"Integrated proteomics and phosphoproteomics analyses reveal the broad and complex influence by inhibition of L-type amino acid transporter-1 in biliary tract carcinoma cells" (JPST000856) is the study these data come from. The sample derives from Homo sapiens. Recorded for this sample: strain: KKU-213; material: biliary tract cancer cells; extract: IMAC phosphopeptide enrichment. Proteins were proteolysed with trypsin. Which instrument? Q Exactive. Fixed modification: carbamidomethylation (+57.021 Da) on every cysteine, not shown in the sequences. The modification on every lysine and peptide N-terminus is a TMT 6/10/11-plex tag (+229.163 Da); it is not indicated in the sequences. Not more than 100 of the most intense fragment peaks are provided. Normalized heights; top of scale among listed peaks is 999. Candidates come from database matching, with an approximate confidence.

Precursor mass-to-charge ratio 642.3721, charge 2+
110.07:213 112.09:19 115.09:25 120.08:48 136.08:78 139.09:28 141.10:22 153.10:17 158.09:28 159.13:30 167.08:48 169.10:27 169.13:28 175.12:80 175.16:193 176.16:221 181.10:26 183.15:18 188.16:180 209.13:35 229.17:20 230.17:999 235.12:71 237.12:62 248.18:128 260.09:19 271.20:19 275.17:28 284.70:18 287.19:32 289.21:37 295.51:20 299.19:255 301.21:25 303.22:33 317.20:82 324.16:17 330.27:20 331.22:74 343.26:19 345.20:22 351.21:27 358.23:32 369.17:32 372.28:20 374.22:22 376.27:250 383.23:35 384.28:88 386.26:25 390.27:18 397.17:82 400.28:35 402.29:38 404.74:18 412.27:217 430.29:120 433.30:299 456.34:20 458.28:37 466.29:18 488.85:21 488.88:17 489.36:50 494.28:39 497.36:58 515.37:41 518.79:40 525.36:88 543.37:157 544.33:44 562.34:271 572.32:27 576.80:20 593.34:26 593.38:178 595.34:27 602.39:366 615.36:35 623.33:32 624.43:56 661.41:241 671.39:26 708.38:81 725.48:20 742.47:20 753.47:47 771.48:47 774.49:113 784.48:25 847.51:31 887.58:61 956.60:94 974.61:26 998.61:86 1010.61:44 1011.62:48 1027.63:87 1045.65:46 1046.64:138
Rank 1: S[+79.9663]LIVEGK
Confidence in the match: 85%
Competing matches: S[+79.9663]ILVEGK (10%)
The sequence fits with Ile and with Leu.
Mods: phosphorylation on S1 | Elemental formula: C49[13C]8H101N10[15N]2O18P | Precursor error: -0.5 ppm | Matched intensity: 40% | Bonds covered: 6 of 6 | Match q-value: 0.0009 | Neutral mass: 1282.730 Da | Stretches of unproven order: none
Peak assignments for the first candidate: 230.17 is cleaved tag | 369.17 is a1 | 376.27 is y1 | 397.17 is b1 | 412.27 is b2-H3PO4 | 433.30 is y2 | 525.36 is b3-H3PO4 | 544.33 is y3-H2O | 562.34 is y3 | 593.38 is precursor-H3PO4++ | 595.34 is a3 | 623.33 is b3 | 624.43 is b4-H3PO4 | 661.41 is y4 | 753.47 is b5-H3PO4 | 774.49 is y5 | 887.58 is y6